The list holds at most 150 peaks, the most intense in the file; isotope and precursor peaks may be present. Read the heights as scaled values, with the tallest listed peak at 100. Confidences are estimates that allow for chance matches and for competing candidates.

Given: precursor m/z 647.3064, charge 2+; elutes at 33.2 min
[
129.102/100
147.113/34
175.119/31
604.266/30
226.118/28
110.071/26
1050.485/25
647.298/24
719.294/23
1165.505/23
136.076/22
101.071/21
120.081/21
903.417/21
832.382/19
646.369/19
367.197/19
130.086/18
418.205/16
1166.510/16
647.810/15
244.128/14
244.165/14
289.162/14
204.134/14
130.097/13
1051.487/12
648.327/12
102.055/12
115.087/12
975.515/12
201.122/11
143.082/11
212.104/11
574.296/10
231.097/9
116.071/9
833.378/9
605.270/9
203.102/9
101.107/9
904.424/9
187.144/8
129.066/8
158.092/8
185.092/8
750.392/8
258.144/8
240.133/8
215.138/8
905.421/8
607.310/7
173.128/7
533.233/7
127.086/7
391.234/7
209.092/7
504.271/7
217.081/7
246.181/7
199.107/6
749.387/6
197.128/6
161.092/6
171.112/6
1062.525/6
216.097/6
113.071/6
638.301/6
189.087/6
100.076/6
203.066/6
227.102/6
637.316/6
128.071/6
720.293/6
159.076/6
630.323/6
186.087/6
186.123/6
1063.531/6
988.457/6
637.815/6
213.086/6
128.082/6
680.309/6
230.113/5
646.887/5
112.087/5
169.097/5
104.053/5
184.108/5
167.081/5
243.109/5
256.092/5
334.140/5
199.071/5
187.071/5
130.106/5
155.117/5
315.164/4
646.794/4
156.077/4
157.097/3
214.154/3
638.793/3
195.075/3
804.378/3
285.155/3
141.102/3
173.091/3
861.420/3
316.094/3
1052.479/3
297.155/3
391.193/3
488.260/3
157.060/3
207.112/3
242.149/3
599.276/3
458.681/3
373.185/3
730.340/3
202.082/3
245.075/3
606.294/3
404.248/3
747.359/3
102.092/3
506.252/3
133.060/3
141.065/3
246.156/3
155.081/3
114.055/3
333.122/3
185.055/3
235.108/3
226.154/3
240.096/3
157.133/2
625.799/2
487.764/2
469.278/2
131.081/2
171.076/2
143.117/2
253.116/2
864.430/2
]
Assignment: KDFALDADENR
Posterior probability: 99%
Modifications: none
Error: -1.1 ppm
Protein match: Not1, isoform H (Not1, A0A0B4LEZ3)
Observed mass: 1292.598 Da
Residues the ladder does not order: none
Peak identities:
175.119 y1
604.266 y5
226.118 b2-H2O
1050.485 y9
719.294 y6
1165.505 y10
120.081 immonium F
903.417 y8
832.382 y7
418.205 y3
1166.510 y10 iso1
244.128 b2
289.162 y2
1051.487 y9 iso1
102.055 immonium E
833.378 y7 iso1
605.270 y5 iso1
101.107 a1
904.424 y8 iso1
158.092 y1-NH3
905.421 y8 iso2
533.233 y4
638.301 precursor-H2O^2
227.102 b2-NH3
720.293 y6 iso1
112.087 immonium R-NH3
334.140 DFA internal
638.793 precursor-NH3^2
391.193 b3
373.185 b3-H2O

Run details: In terms of species, the sample is from Drosophila melanogaster. Digestion: trypsin. Fragmentation was carried out by HCD, with Q Exactive as the instrument.